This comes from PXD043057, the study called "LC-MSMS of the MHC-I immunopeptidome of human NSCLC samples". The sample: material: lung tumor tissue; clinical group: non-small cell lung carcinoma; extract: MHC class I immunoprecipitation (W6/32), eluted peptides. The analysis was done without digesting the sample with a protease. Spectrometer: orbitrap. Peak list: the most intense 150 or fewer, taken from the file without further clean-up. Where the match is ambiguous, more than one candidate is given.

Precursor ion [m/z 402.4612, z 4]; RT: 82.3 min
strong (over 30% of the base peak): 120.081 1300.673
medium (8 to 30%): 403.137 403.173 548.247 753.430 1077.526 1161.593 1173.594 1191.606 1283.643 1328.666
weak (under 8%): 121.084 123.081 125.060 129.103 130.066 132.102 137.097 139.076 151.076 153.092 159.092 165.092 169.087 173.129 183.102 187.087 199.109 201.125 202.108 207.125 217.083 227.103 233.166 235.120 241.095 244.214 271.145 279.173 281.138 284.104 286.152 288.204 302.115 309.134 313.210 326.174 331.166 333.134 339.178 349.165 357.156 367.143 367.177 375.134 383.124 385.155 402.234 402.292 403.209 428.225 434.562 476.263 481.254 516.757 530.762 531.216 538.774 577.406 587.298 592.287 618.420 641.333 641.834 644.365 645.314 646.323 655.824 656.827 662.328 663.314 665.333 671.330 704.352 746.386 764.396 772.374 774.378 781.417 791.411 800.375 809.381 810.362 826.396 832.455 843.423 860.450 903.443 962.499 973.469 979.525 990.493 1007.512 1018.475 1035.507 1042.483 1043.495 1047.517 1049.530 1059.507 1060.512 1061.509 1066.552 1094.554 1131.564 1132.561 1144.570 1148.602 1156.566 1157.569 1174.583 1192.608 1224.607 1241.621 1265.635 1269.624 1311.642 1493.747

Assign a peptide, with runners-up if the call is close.
REFDRRFSPHFL (99%)

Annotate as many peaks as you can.
132.102 y1 | 279.173 y2 | 286.152 b2 | 548.247 b4 | 704.352 b5 | 860.450 b6 | 1007.512 b7 | 1094.554 b8 | 1191.606 b9 | 1328.666 b10 | 531.216 b4-NH3 | 843.423 b6-NH3 | 990.493 b7-NH3 | 1077.526 b8-NH3 | 538.774 b8-H2O 2+ | 1173.594 b9-H2O | 1174.583 b9-NH3 | 587.298 b9-H2O 2+ | 1311.642 b10-NH3 | 832.455 a6 | 979.525 a7 | 1066.552 a8 | 1300.673 a10 | 207.125 int(PH-CO) | 235.120 int(PH) | 313.210 int(RR) | 120.081 immonium F | 121.084 immonium F M+1 | 1192.608 b9 M+1

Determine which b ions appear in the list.
b2, b4, b5, b6, b7, b8, b9 and b10.

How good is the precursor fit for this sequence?
The calculated m/z is 402.4614, so the error is -0.5 ppm.